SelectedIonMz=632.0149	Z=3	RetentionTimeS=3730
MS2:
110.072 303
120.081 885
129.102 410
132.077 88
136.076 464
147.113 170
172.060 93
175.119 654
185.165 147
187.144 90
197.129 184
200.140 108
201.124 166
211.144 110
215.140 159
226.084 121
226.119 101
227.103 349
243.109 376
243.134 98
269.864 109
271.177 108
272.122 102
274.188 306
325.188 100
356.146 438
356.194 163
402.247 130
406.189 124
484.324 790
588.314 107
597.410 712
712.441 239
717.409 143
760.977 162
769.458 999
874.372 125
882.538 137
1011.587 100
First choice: NQLSTLPEELGDLPLVR (firm)
Modifications: none | Elemental formula: C83H140N22O28 | Error: +1.1 ppm | Bonds covered: 10 of 16 | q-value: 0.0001 | Organism: Homo sapiens | Neutral mass: 1893.023 Da | Order taken from the database: N1-Q2, S4-E8, P14-L15
Assignments: y1+ = 175.119, y2+ = 274.188, y4+ = 484.324, y5+ = 597.410, y6+ = 712.441, y7+ = 769.458, y8+ = 882.538, y9+ = 1011.587, b2+ = 243.109, b3+ = 356.194, y13-H2O++ = 717.409, b2-NH3+ = 226.084, TL-CO internal = 187.144, TL-H2O internal = 197.129, LS internal = 201.124, LP internal = 211.144, TL internal = 215.140, PE internal = 227.103, EL internal = 243.134, PEE internal = 356.146

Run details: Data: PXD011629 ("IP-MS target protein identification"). The proteins underwent trypsin digestion. Fragmentation was done with HCD.